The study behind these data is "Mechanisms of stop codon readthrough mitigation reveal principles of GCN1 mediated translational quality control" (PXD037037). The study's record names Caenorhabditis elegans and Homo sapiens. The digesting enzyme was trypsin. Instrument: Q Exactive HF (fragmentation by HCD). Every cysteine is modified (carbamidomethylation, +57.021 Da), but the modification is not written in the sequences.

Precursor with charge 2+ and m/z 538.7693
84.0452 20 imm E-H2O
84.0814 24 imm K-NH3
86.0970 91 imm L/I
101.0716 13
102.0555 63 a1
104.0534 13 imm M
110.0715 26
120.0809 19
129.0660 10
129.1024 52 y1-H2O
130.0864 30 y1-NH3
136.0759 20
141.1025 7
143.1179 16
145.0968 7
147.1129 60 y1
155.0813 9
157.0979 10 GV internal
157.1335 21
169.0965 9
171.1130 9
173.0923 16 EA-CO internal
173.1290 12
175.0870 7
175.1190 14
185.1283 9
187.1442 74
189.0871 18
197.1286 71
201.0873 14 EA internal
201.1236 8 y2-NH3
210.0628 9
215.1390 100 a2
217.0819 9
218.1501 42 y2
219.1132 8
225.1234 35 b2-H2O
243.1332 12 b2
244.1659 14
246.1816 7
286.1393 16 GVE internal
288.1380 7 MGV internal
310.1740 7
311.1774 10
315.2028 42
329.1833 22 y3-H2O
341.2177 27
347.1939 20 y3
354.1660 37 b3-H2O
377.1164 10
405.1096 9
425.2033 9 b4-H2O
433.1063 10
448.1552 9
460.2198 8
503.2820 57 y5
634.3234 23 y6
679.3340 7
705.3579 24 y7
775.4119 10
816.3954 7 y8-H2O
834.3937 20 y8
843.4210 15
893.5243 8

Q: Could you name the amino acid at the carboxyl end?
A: Lysine (K).

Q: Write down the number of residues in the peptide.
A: 10 residues in total.

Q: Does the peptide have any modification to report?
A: No modifications to list.

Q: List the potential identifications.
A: ELEAMGVEAK (confidence 0.99)

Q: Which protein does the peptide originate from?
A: Protein dhs-3 (dhs-3, A5JYX5, Caenorhabditis elegans), residues 84 to 93.

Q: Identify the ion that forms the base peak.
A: At m/z 215.1390: a2, corresponding to the first 2 residues (EL), charge 1+, minus CO.

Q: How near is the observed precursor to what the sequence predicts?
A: The theoretical m/z is 538.7683, which gives an error of +1.9 ppm.